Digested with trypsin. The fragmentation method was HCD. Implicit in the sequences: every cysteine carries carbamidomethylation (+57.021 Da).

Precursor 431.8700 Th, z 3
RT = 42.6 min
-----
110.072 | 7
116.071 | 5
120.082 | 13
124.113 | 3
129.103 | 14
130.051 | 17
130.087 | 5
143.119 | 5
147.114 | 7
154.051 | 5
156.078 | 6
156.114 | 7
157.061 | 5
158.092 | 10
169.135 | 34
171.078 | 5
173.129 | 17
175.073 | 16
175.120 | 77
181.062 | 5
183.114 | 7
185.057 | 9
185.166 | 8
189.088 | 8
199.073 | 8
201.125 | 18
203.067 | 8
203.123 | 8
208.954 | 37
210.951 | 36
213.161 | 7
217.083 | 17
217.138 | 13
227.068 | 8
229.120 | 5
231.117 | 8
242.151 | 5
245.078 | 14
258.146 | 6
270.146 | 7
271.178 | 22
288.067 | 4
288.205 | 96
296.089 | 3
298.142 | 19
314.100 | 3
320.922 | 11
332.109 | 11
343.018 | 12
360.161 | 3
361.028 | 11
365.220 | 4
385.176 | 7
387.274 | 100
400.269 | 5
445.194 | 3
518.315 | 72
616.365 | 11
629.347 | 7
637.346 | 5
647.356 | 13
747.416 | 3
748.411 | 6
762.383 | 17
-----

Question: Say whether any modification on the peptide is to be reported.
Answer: Nope.

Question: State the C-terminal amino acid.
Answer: R = arginine.

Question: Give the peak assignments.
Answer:
y1-NH3 158.092
int SI-CO 173.129
a2 175.073
y1 175.120
int SI-H2O 183.114
b2-H2O 185.057
int VL-CO 185.166
int SE-CO 189.088
int SE-H2O 199.073
int SI 201.125
b2 203.067
int MV-CO 203.123
int VL 213.161
int SE 217.083
int ED-H2O 227.068
int MV 231.117
int ED 245.078
y2-NH3 271.178
y2 288.205
b3-H2O 298.142
int SED-H2O 314.100
int SED 332.109
int EMV 360.161
b4-H2O 385.176
y3 387.274
int ISED 445.194
y4 518.315
y5-H2O 629.347
y5 647.356
y6 762.383

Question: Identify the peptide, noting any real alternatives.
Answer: {"DSISEDEMVLR": "90%"}